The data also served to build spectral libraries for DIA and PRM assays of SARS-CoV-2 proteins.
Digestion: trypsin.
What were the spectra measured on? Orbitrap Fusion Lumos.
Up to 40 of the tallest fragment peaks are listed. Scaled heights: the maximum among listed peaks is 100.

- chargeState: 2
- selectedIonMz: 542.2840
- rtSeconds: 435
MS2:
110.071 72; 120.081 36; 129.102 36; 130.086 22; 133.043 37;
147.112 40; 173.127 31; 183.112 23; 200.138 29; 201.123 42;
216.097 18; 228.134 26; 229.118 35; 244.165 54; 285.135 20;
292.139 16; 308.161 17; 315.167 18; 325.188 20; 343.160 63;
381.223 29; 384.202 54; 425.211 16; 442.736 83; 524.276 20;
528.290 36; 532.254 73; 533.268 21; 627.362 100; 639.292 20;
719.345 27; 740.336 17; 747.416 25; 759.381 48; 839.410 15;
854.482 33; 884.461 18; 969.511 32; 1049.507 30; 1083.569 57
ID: NPLNLPC[Carbamidomethyl]QK
How sure: firm, 99%
Chemical formula: C46H78N14O14S; Explained intensity: 23%; Observed mass: 1082.553 Da
Marked peaks:
mz,ion
129.10,y_1-H2O
130.09,y_1-NH3
133.04,imm C(cam)
147.11,y_1
308.16,b_3-NH3
325.19,b_3
532.25,y_4
759.38,y_6
969.51,y_8